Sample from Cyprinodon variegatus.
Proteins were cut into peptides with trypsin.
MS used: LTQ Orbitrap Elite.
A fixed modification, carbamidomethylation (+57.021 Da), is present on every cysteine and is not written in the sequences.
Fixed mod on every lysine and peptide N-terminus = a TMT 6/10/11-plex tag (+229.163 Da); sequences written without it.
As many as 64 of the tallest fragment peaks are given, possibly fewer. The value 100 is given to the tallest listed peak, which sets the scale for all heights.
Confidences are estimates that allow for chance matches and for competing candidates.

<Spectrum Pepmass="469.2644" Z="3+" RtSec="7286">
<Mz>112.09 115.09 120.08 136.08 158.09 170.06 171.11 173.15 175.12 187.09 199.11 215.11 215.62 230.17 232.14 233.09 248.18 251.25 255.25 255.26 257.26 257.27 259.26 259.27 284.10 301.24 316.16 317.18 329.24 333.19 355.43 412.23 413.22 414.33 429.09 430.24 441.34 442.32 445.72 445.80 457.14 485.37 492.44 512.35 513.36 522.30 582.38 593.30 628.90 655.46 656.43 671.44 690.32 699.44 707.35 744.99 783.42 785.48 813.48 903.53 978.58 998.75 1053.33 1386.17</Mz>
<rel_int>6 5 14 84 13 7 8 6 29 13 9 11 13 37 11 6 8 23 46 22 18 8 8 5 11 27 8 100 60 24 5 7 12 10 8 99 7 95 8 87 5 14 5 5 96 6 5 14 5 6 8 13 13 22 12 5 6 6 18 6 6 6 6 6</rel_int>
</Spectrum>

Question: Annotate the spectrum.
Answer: 112.09: immonium R-NH3 | 136.08: immonium Y | 158.09: y(1)-NH3+ | 171.11: internal-PT-CO | 175.12: y(1)+ | 199.11: internal-PT | 215.11: y(2)-NH3+ | 215.62: y(4)++ | 230.17: intact tag | 232.14: y(2)+ | 301.24: a(1)+ | 316.16: y(3)-NH3+ | 329.24: b(1)+ | 333.19: y(3)+ | 412.23: y(4)-H2O+ | 413.22: y(4)-NH3+ | 414.33: a(2)+ | 430.24: y(4)+ | 442.32: b(2)+ | 485.37: a(3)+ | 513.36: b(3)+ | 593.30: y(5)+ | 671.44: a(4)+ | 690.32: y(6)-NH3+ | 699.44: b(4)+ | 707.35: y(6)+ | 785.48: a(5)+ | 813.48: b(5)+

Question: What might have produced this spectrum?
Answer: VLAWNYPTGR
Reliability: very high, 99%
Alternatives: none found